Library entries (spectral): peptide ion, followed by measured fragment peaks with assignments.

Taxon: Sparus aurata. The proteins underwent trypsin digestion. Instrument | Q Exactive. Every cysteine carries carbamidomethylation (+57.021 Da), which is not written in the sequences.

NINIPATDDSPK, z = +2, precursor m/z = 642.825
101.071	21	?
102.055	13	?
104.053	19	?
110.071	43	?
120.080	34	?
129.065	7	?
129.102	65	y1-H2O
130.086	21	y1-NH3
136.075	29	?
141.102	21	int PA-CO
143.117	18	?
147.112	35	y1
155.117	9	?
169.096	23	int PA
169.133	11	?
171.112	13	?
173.128	11	?
175.118	21	?
183.112	14	?
185.091	12	int SP
187.143	17	?
199.107	6	?
199.180	7	?
200.138	100	a2
201.122	8	?
215.138	12	?
216.097	8	?
217.081	7	int TD
226.117	9	?
226.154	7	y2-H2O
227.174	6	?
228.133	70	b2
231.096	8	?
234.144	12	?
237.122	8	?
242.148	8	?
244.164	12	y2
288.201	8	?
302.115	17	?
310.174	11	?
325.149	9	b3-NH3
331.197	11	y3
334.138	13	?
342.175	51	b3
446.223	8	y4
500.196	8	int PATDD
528.275	16	?
544.319	7	?
576.277	7	?
587.228	7	int PATDDS
592.274	16	?
622.680	13	?
623.014	17	?
623.348	17	b6
659.313	7	?
662.294	8	y6
723.310	7	?
798.441	7	?
812.374	9	y8-H2O
830.385	95	y8
851.369	6	?
885.488	6	?
943.465	7	y9
1057.511	14	y10
Match confidence: very high

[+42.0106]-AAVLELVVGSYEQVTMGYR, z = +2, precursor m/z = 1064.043
147.112	6	?
175.118	9	y1
185.091	11	b2
187.143	4	?
196.455	11	?
204.086	5	?
213.158	4	int VL
215.138	4	int LE-CO
227.175	6	?
240.133	4	?
241.063	6	?
243.133	14	int LE
256.164	17	a3
272.122	5	?
274.090	6	?
276.133	7	?
278.151	5	?
282.888	5	?
282.902	8	?
284.159	76	b3
300.154	4	?
301.609	4	?
310.137	4	?
338.181	5	y2
342.201	9	int VLE
348.748	4	?
357.123	4	?
387.132	10	?
395.202	12	y3
397.243	57	b4
408.014	4	?
413.238	7	int AVLE
442.020	9	?
453.144	4	?
470.168	7	?
526.246	6	y4
526.285	100	b5
601.260	5	?
627.290	18	y5
639.368	59	b6
726.361	5	y6
738.438	27	b7
761.356	4	?
785.832	8	?
818.924	7	?
837.505	6	b8
854.419	7	y7
983.457	11	y8
1087.526	4	?
1146.521	13	y9
1148.527	7	?
1223.561	6	?
1233.556	25	y10
1244.163	5	?
1272.566	5	y11-H2O
1290.574	89	y11
1372.635	5	?
1389.641	47	y12
1464.696	5	?
1488.707	23	y13
1601.788	11	y14
1731.823	7	?
1768.007	5	?
1768.223	8	?
Match confidence: very high

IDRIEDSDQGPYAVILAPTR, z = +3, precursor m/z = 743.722
159.091	24	?
169.096	40	?
171.112	37	?
173.127	17	?
175.118	40	y1
187.070	17	?
187.143	17	?
199.107	16	?
199.179	35	?
200.138	20	?
201.122	36	a2
215.138	21	?
223.143	17	?
227.174	22	?
228.133	34	?
229.117	20	b2
233.127	24	?
252.107	27	?
253.092	17	?
260.195	23	?
268.164	19	?
297.154	20	?
304.160	32	?
312.190	19	?
341.216	36	?
351.200	50	?
373.216	25	y3
397.204	23	?
415.227	100	?
444.254	38	y4
450.268	31	?
557.337	58	y5
601.290	28	?
628.339	17	?
633.318	15	?
636.331	28	?
653.360	18	?
670.420	73	y6
730.331	22	?
764.389	79	?
769.487	43	y7
832.448	20	?
840.527	26	y8
841.364	17	?
845.395	78	?
858.390	23	?
877.472	73	?
944.426	23	b8
951.455	16	?
957.461	19	?
1000.540	23	?
1009.483	18	?
1031.491	36	?
1045.557	16	?
1072.485	21	b9
1086.501	24	?
1100.641	15	y10
1129.506	43	b10
1194.637	17	?
1233.685	20	?
1234.694	30	?
1235.666	19	?
1259.626	20	?
1357.694	15	?
Match confidence: very high

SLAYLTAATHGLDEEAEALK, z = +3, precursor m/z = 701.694
147.112	22	y1
159.091	9	?
159.112	7	?
169.133	19	?
173.128	100	a2
175.118	8	?
183.148	8	?
191.080	6	?
197.128	14	?
199.180	8	?
201.122	64	b2
207.112	10	?
215.138	7	?
226.117	7	?
227.174	5	?
233.127	24	?
233.164	19	?
235.107	8	?
249.159	7	?
260.196	7	y2
261.122	24	?
272.159	20	b3
275.170	8	?
277.153	6	?
284.159	12	?
288.202	10	?
298.175	6	?
302.170	9	?
322.153	5	?
331.233	6	y3
350.148	7	?
374.205	14	?
383.227	7	?
388.253	10	?
606.296	7	y11++
609.321	12	?
658.753	6	?
673.342	10	?
677.826	11	?
727.854	8	y14++
734.370	8	?
774.388	7	?
778.380	15	y15++
790.911	11	?
821.401	13	?
834.920	12	y16++
848.386	8	?
872.943	8	?
873.514	7	?
889.415	12	?
916.453	9	y17++
920.470	6	?
921.472	7	?
951.971	12	y18++
957.518	8	?
985.447	7	?
1002.499	18	?
1021.515	25	?
1074.527	17	y10
1101.569	5	?
1202.619	6	?
1211.585	11	y11
1217.639	6	?
1312.632	6	y12
Match confidence: very high

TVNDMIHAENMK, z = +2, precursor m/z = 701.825
101.071	13	?
102.055	4	immonium E
104.053	10	immonium M
110.071	34	immonium H
115.050	4	?
115.086	4	?
128.107	5	?
129.102	24	y1-H2O
130.086	12	y1-NH3
136.075	5	?
147.112	22	y1
166.060	11	?
173.128	100	a2
175.118	12	?
178.133	4	?
201.122	35	b2
204.133	8	?
209.102	5	int HA
214.118	4	int VN
223.154	8	int IH-CO
224.101	5	?
230.076	11	int ND
234.122	11	?
251.149	28	int IH
267.107	6	?
272.170	7	?
278.152	7	y2
304.160	6	?
309.190	4	?
315.164	5	b3
329.180	16	?
348.186	9	?
361.116	10	int NDM
380.191	8	?
392.194	7	y3
430.191	11	b4
442.263	13	?
452.186	5	int HAEN
463.211	5	?
487.231	4	y8++
521.235	7	y4
578.240	4	?
583.225	6	?
589.772	26	?
592.273	21	y5
601.765	18	y10++
611.258	4	?
696.304	4	?
729.331	35	y6
790.349	23	?
811.333	4	?
842.415	16	y7
847.387	5	?
895.377	4	?
895.913	8	?
908.904	14	?
917.920	5	?
925.380	5	?
927.368	5	?
973.452	8	y8
1088.479	9	y9
1125.484	4	b10
1185.494	4	y10-NH3
1202.523	21	y10
Match confidence: very high